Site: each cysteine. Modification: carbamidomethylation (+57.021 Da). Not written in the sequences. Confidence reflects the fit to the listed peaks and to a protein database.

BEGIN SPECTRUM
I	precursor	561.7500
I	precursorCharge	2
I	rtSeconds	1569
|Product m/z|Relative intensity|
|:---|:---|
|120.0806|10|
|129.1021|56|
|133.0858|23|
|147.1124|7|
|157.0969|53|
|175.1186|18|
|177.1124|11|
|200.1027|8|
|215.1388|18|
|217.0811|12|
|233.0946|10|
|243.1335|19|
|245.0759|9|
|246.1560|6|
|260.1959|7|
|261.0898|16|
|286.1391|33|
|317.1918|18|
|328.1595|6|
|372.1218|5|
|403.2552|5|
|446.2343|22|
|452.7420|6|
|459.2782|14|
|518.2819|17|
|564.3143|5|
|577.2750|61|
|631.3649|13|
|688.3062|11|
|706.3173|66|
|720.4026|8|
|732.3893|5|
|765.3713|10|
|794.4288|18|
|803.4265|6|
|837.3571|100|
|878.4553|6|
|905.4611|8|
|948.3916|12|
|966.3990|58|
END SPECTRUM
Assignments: a1 = 129.1021, b1 = 157.0969, y1 = 175.1186, internal EM-28 = 233.0946, y2 = 246.1560, internal EM = 261.0898, b2 = 286.1391, y3 = 317.1918, y4 = 446.2343, y5 = 577.2750, y6-18 = 688.3062, y6 = 706.3173, y7 = 837.3571, y8 = 966.3990
Potential peptides:
- [Carbamyl]-LEMEMEAAR [99%]
Modified residues: carbamylation on the N-terminus | Molecular formula: C44H75N13O17S2 | Calculated mass: 1121.4845 Da | Precursor error: +0.8 ppm | Intensity explained: 66% | Bond coverage: 8 of 8 | Organism: Homo sapiens

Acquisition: The sample material stems from Homo sapiens. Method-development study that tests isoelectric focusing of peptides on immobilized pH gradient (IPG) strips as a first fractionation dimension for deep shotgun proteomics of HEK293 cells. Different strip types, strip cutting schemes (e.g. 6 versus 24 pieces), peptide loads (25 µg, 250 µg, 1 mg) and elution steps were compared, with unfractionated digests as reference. The sample: run type: fraction series; strain: HEK293; material: cells; fraction: 03. Digestion of the proteins employed trypsin. Dissociation method: HCD.